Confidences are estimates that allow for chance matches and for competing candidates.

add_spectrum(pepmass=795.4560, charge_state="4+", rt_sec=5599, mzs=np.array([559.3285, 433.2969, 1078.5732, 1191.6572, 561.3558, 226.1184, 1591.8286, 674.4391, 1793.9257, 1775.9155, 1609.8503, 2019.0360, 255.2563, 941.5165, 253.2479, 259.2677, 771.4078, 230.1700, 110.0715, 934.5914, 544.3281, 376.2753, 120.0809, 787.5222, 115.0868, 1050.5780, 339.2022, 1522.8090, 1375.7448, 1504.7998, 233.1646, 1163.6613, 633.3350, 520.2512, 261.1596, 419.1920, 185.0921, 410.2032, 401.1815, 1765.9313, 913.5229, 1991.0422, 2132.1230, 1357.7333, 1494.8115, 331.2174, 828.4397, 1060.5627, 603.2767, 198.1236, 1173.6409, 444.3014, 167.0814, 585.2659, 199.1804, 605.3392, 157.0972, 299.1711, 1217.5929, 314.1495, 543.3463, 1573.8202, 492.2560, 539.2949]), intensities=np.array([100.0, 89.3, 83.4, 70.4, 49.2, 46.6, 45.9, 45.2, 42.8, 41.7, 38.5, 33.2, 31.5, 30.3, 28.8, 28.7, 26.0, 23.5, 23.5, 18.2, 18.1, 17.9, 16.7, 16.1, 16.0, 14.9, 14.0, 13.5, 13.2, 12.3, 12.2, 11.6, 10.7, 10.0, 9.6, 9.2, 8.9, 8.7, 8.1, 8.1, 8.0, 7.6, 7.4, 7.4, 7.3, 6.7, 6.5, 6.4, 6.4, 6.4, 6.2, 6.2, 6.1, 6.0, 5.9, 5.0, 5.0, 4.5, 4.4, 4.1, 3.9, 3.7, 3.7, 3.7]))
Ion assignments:
376.2753	y1 +K(tmt)
433.2969	y2 +G
561.3558	y3 +Q
674.4391	y4 +I
787.5222	y5 +I
934.5914	y6 +F
331.2174	b1 +(tmt)-T
444.3014	b2 +I
559.3285	b3 +D
771.4078	b5 +PN(deam)
941.5165	b7 +GL
1078.5732	b8 +H
1191.6572	b9 +L
1375.7448	b11 +PS
1522.8090	b12 +F
1609.8503	b13 +S
1793.9257	b15 +PS
2019.0360	b17 +PQ
2132.1230	b18 +L
543.3463	y3-H2O
544.3281	y3-NH3
1060.5627	b8-H2O
1173.6409	b9-H2O
1357.7333	b11-H2O
1504.7998	b12-H2O
1591.8286	b13-H2O
1775.9155	b15-H2O
913.5229	a7
1050.5780	a8
1163.6613	a9
1494.8115	a12
1765.9313	a15
1991.0422	a17
157.0972	internal PS-CO
167.0814	internal PS-H2O
185.0921	internal PS
198.1236	internal PQ-CO
226.1184	internal PQ
233.1646	internal IF-CO
261.1596	internal IF
299.1711	internal IQG
339.2022	internal PQL
410.2032	internal PSPQ
419.1920	internal PSFS
520.2512	internal PN(deam)GLH
603.2767	internal PSFSPS
633.3350	internal PN(deam)GLHL
110.0715	imm. H
120.0809	imm. F
230.1700	whole tag
Leading candidate: (tmt)-TIDPN(deam)GLHLPSFSPSPQLIFIIQGK(tmt), near certain
Mods: a TMT 6/10/11-plex tag on the N-terminus, deamidation on N5 and a TMT 6/10/11-plex tag on K25
Elemental formula: C143[13C]8H238N32[15N]2O40
Calculated monoisotopic mass: 3177.7844 Da
Precursor mass error: +3.3 ppm
Bond coverage: 19 of 24
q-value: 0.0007
Measured neutral mass: 3177.795 Da
Stretches of unproven order: P4-N5, G6-L7, P10-S11, P14-S15, P16-Q17

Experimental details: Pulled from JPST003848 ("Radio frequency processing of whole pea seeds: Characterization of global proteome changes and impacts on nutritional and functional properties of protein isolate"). Material from Lathyrus oleraceus subsp. oleraceus was analysed. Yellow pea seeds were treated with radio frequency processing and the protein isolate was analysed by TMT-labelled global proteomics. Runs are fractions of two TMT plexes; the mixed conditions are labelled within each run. The sample was digested using trypsin. Mass spectrometer used: Q Exactive.